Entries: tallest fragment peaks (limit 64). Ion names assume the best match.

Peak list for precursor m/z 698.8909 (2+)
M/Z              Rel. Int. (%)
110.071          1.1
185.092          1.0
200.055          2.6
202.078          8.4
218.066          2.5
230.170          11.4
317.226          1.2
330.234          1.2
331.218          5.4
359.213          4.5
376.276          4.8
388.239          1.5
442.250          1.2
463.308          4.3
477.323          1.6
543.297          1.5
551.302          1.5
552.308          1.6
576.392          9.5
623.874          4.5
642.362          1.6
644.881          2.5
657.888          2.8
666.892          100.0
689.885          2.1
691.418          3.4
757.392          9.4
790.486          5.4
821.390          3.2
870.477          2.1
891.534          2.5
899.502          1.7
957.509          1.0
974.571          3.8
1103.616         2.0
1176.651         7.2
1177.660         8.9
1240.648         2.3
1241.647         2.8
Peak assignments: 376.276 = y1, 463.308 = y2, 576.392 = y3, 691.418 = y4, 790.486 = y5, 891.534 = y6, 359.213 = b1, 821.390 = b5, 974.571 = y7-CH4SO, 442.250 = b2-CH4SO, 543.297 = b3-CH4SO, 642.362 = b4-CH4SO, 757.392 = b5-CH4SO, 870.477 = b6-CH4SO, 957.509 = b7-CH4SO, 331.218 = a1, 666.892 = parent-CH4SO++, 689.885 = parent-H2O++, 230.170 = intact tag
Proposed peptide: (+229.16)-EM(+15.99)TVDISK(+229.16) - 0.99
Precursor mass error: -0.9 ppm; Share of listed intensity explained: 75%; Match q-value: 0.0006; Residues the ladder does not order: none

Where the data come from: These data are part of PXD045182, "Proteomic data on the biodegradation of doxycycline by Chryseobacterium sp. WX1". Taxon: Chryseobacterium sp. P567. Sample details: strain: WX1; material: cells; time: 24 h; medium: doxycycline degradation medium. Proteins were subjected to digestion with trypsin. Peptides were fragmented with HCD and the spectra were recorded on Orbitrap Exploris 480.